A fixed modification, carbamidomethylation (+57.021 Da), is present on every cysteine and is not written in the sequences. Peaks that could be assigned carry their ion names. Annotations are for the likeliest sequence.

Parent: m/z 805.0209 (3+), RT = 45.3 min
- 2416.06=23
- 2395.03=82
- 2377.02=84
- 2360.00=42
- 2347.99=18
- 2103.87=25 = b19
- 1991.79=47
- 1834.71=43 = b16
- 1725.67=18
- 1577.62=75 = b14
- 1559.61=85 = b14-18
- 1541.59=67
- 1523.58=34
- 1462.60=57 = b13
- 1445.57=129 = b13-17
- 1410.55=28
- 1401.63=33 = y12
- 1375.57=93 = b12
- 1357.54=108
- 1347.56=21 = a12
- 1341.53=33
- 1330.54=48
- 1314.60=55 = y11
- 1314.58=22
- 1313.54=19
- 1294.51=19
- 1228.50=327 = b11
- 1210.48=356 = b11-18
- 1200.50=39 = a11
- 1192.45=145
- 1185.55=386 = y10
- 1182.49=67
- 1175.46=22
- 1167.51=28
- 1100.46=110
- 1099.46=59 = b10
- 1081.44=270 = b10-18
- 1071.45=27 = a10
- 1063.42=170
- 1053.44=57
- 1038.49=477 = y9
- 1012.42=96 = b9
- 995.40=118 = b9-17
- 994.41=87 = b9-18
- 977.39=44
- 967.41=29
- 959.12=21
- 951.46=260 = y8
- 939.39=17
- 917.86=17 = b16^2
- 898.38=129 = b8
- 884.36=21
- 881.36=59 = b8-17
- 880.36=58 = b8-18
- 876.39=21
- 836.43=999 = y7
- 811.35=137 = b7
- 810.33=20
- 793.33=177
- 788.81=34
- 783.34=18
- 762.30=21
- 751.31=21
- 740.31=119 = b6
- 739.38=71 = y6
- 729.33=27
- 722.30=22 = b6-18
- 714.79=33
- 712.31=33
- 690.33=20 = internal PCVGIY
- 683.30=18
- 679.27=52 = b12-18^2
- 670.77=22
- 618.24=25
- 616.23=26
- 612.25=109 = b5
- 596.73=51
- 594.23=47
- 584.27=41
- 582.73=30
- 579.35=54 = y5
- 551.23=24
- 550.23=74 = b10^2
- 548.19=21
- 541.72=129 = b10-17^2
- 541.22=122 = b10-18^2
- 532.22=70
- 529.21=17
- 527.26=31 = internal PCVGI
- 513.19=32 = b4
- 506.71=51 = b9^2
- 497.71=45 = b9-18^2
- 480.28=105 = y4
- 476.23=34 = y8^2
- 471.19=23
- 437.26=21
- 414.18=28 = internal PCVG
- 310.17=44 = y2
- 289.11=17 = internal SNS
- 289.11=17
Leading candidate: QSCHVQASNSEFSDPCVGIYK (prob. 99%)
Theoretical neutral mass: 2412.0474 Da

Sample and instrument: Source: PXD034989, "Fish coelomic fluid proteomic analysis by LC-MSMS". The digestion used trypsin. Instrument used: timsTOF Pro.